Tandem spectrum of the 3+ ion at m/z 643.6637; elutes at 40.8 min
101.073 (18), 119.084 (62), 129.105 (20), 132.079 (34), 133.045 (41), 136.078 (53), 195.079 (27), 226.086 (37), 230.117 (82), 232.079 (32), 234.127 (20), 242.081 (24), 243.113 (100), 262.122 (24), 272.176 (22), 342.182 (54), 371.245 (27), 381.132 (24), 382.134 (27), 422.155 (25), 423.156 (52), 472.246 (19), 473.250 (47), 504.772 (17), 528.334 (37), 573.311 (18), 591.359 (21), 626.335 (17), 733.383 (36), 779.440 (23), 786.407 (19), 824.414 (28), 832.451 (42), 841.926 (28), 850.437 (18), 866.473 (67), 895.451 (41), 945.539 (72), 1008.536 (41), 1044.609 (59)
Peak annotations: 272.18 is y2 +PR, 371.25 is y3 +V, 573.31 is y5 +SD, 824.41 is y7 +NH, 895.45 is y8 +A, 1008.54 is y9 +L, 504.77 is y9++, 786.41 is y14++, 850.44 is y15++ +Q, 230.12 is b2 +TQ, 841.93 is y15-NH3++, 101.07 is immonium Q, 136.08 is immonium Y
Likeliest peptide: TQQTADYILANHSDVPR
Reliability: 90%
Lower-ranked matches: none found
PTMs: none; Monoisotopic mass: 1927.9388 Da; Share of listed intensity explained: 28%; Bond coverage: 8 of 16; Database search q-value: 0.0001; Order not shown by the fragments: T1-Q2, T4-I8, N11-H12, S13-D14, P16-R17
Likely interfering peptide: NQVLVNETELK (2+, m/z 643.86): 243.11 is b2, 342.18 is b3, 733.38 is y6, 832.45 is y7, 945.54 is y8, 1044.61 is y9

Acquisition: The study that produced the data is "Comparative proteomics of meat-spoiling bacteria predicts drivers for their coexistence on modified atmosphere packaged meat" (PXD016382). The sample: material: bacterial cells; medium: meat simulation medium; time: exponential growth phase. Digestion: trypsin. Spectra were acquired by HCD fragmentation; the instrument was Q Exactive HF-X.